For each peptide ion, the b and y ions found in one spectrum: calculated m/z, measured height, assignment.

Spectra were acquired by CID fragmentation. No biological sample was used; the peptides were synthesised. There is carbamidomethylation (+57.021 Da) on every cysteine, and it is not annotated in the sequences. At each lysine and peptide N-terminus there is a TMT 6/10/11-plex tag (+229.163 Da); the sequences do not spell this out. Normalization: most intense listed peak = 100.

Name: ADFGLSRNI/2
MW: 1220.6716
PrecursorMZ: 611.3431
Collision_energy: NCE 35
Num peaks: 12
301.207 7 b_1
416.234 100 b_2
488.774 28 b_7^2+
489.278 21 y_4
545.796 16 b_8^2+
563.303 7 b_3
620.324 12 b_4
659.383 7 y_6
733.408 26 b_5
806.452 93 y_7
820.440 9 b_6
921.479 9 y_8

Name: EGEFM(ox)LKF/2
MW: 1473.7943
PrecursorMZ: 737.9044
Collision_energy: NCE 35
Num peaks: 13
359.213 23 b_1
416.234 7 b_2
523.344 20 y_2
545.277 44 b_3
636.428 17 y_3
655.365 100 b_7^2+
692.345 26 b_4
783.464 6 y_4
839.381 10 b_5
930.532 27 y_5
952.465 11 b_6
1059.575 2 y_6
1116.596 24 y_7

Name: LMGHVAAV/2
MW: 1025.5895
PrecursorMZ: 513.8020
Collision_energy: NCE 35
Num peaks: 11
189.123 1 y_2
334.691 14 b_4^2+
343.254 1 b_1
359.229 2 y_4
384.225 30 b_5^2+
419.744 69 b_6^2+
455.263 100 b_7^2+
474.295 3 b_2
496.288 3 y_5
668.375 10 b_4
767.444 5 b_5